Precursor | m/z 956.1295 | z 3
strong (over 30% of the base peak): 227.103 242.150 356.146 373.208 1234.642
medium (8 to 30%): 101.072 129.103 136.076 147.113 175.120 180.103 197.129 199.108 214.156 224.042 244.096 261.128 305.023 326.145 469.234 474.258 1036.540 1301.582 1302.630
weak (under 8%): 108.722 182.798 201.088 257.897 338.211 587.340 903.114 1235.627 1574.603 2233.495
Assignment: [-17.0265]-QLLQDLGREPTPEEIAEDM[+15.9949]DLTPEK - high, 90%
Chemical formula: C122H196N30O47S | Mass error: +2.7 ppm | Share of listed intensity explained: 46% | Species: Bacillus subtilis
Peak labels:
Imm-Q	101.07
y1-H2O	129.10
y1	147.11
a2	197.13
b3	338.21
internal PEE	356.15
y3	373.21
y4	474.26
y5	587.34
b9	1036.54
b11	1234.64

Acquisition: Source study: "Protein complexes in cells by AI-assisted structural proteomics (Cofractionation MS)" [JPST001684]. The origin of the sample is Bacillus subtilis subsp. subtilis str. 168. Cleaved with trypsin. The mass spectrometer used for acquisition was Q Exactive.